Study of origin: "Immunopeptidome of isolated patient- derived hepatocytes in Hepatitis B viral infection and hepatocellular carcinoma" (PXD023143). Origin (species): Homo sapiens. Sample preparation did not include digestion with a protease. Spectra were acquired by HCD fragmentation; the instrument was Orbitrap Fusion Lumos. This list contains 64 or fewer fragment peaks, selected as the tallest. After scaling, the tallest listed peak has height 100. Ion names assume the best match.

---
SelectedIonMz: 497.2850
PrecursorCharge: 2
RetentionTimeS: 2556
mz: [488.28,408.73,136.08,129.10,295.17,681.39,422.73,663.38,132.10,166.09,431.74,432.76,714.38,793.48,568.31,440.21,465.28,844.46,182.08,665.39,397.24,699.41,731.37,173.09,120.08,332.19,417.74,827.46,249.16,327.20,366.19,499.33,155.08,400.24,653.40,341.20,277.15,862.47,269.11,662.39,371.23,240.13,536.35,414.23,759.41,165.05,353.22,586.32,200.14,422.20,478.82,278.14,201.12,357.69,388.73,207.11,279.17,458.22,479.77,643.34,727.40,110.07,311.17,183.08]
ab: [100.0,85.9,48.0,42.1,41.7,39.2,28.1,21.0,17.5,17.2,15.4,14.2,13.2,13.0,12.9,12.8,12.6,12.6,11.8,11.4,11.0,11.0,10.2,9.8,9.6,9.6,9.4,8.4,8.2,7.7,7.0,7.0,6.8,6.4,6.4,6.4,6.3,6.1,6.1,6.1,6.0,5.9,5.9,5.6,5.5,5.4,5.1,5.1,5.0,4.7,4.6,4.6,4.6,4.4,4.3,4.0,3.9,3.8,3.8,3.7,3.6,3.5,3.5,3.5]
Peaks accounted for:
y1 +L	132.10
y2 +Y	295.17
y4 +KI	536.35
y5 +E	665.39
y6 +K	793.48
y6++	397.24
y7++ +A	432.76
b4	458.22
b5 +K	586.32
b6 +I	699.41
b7 +Y	862.47
b7++	431.74
y2-H2O	277.15
y6-NH3++	388.73
b2-H2O	183.08
b3-H2O	311.17
b4-H2O	440.21
b5-H2O	568.31
b6-H2O	681.39
b6-H2O++	341.20
b7-H2O	844.46
b7-H2O++	422.73
a2	173.09
prec-H2O++	488.28
int(AK)	200.14
int(EKI-H2O)	353.22
int(EKI)	371.23
int(KEKI)	499.33
imm(Y)	136.08
Sequence: EAKEKIYL
Chance of being right: 99%
Calculated mass: 992.5542 Da | Precursor error: +1.2 ppm | Matched intensity: 56% | Species: Homo sapiens